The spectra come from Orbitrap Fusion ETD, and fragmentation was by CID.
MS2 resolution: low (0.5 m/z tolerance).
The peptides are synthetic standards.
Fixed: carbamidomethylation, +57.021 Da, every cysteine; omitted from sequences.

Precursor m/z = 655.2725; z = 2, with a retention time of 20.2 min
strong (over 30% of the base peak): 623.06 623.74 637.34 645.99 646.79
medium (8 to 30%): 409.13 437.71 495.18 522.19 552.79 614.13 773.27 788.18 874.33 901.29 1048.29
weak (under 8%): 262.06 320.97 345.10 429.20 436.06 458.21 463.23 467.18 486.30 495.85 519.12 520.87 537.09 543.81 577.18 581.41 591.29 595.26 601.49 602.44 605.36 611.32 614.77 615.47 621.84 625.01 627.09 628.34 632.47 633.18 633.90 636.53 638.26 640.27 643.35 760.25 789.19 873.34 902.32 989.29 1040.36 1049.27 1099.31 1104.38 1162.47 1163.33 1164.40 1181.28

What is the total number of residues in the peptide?
10 residues.

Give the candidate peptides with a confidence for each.
[+42.0106]-YDDTNHIM[+15.9949]DK 90%

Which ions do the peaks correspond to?
262.06 = y2 | 409.13 = y3 | 522.19 = y4 | 773.27 = y6 | 874.33 = y7 | 437.71 = y7^2+ | 989.29 = y8 | 495.18 = y8^2+ | 1104.38 = y9 | 552.79 = y9^2+ | 320.97 = b2 | 436.06 = b3 | 537.09 = b4 | 788.18 = b6 | 901.29 = b7 | 1048.29 = b8 | 1163.33 = b9 | 519.12 = b4-H2O | 633.18 = b5-H2O | 760.25 = a6 | 873.34 = a7 | 645.99 = precursor-H2O^2+ | 789.19 = b6 iso1 | 902.32 = b7 iso1 | 1049.27 = b8 iso1 | 1164.40 = b9 iso1

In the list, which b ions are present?
b2, b3, b4, b6, b7, b8 and b9.

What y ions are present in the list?
y2, y3, y4, y6, y7, y8 and y9.